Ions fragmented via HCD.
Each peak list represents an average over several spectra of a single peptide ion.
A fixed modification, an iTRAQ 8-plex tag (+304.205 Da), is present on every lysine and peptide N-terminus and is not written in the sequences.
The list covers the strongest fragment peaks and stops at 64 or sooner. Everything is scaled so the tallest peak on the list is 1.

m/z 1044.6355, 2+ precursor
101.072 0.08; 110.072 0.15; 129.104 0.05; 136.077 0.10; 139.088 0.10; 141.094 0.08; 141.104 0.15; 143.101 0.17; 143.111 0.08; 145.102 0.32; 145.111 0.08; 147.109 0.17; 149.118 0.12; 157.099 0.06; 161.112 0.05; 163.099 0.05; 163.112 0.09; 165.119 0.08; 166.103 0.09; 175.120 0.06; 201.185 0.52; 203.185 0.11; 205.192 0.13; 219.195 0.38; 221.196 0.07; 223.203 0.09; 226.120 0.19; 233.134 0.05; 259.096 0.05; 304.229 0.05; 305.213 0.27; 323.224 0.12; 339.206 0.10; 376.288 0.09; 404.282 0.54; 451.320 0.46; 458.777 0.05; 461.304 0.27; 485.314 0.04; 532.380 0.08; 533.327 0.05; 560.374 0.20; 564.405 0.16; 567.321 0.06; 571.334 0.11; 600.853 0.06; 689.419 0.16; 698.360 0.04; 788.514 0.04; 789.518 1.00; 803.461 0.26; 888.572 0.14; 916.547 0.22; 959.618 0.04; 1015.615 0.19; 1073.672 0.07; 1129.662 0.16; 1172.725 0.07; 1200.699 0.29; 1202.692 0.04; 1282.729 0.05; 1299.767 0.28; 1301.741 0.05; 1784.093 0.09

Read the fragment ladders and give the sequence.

Precursor m/z = 1044.6355, charge = 2+, neutral mass = 2087.256 Da.

Reading from the C-terminal end, the y series starts at water plus a proton (19.018):
y1 451.320: +432.302 = K(+304.21)
y2 564.405: +113.085 = L/I
y4 789.518: +225.113 = a gap (could be P + Q, in either order)
y6 959.618: +170.100 = a gap (could be A + V, or G + L/I, in either order)
y7 1073.672: +114.054 = N
y8 1172.725: +99.053 = V
From the final y ion to the full peptide (MH+): 915.54 = an open gap

The b ions, taken from the N-terminus, build up from a proton (1.007):
b1 404.282: +403.275 = V with the terminal +304.21
b2 461.304: +57.022 = G
b3 560.374: +99.070 = V
b4 689.419: +129.045 = E
b5 803.461: +114.042 = N
b6 916.547: +113.086 = L/I
b7 1015.615: +99.068 = V
b8 1129.662: +114.047 = N
b9 1200.699: +71.037 = A
b10 1299.767: +99.068 = V

These steps get as far as VGVENLVNAV{225.113}LK, leaving the gaps open. L stands for leucine or isoleucine, which have the same mass.

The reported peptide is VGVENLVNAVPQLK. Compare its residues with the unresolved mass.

Gap 225.113 -> PQ (225.111)
The peptide's calculated mass is 2087.256 Da.

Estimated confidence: very strong
Ions assigned:
ion	m/z
y1+ +K	451.32
y2+ +L	564.41
y4+ +PQ	789.52
y6+ +AV	959.62
y7+ +N	1073.67
y8+ +V	1172.73
b1+ +V	404.28
b2+ +G	461.30
b3+ +V	560.37
b4+ +E	689.42
b5+ +N	803.46
b6+ +L	916.55
b7+ +V	1015.62
b8+ +N	1129.66
b9+ +A	1200.70
b10+ +V	1299.77
b10-NH3+	1282.73
a1+	376.29
a3+	532.38
GV-CO internal	129.10
GV internal	157.10
PQ internal	226.12
PQL internal	339.21
imm Q	101.07
cleaved tag	305.21